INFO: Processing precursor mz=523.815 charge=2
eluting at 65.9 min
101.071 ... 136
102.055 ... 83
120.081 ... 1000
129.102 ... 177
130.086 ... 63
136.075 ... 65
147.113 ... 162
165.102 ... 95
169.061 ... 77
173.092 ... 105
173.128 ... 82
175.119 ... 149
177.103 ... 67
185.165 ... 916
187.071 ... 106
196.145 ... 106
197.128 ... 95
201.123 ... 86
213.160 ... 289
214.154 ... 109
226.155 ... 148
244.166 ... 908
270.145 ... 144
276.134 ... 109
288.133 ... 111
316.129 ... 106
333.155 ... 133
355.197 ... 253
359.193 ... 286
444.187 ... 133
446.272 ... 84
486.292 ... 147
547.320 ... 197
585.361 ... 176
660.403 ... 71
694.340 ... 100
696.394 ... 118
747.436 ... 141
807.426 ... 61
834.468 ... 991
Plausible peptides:
1. VISSLTASLR (99%)
Formula: C45H83N13O15 | Theoretical neutral mass: 1045.6132 Da | Backbone bonds with an ion: 6 of 9 | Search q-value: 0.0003 | Measured neutral mass: 1045.615 Da
Assigned peaks:
101.071 ... 136 [?]
102.055 ... 83 [?]
120.081 ... 1000 [?]
129.102 ... 177 [?]
130.086 ... 63 [?]
136.075 ... 65 [?]
147.113 ... 162 [?]
165.102 ... 95 [?]
169.061 ... 77 [?]
173.092 ... 105 [?]
173.128 ... 82 [?]
175.119 ... 149 [y1]
177.103 ... 67 [?]
185.165 ... 916 [a2]
187.071 ... 106 [?]
196.145 ... 106 [?]
197.128 ... 95 [?]
201.123 ... 86 [?]
213.160 ... 289 [b2]
214.154 ... 109 [?]
226.155 ... 148 [?]
244.166 ... 908 [?]
270.145 ... 144 [?]
276.134 ... 109 [?]
288.133 ... 111 [?]
316.129 ... 106 [?]
333.155 ... 133 [?]
355.197 ... 253 [?]
359.193 ... 286 [?]
444.187 ... 133 [?]
446.272 ... 84 [y4]
486.292 ... 147 [?]
547.320 ... 197 [y5]
585.361 ... 176 [?]
660.403 ... 71 [y6]
694.340 ... 100 [?]
696.394 ... 118 [?]
747.436 ... 141 [y7]
807.426 ... 61 [?]
834.468 ... 991 [y8]

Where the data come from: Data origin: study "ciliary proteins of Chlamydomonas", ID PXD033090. The origin of the sample is Chlamydomonas reinhardtii. Sample conditions: strain: 21gr (CC-1690, mt+); genotype: wild type; material: cilia. Proteins were cut into peptides with trypsin. The instrument in this experiment was Q Exactive HF; ions were fragmented by HCD.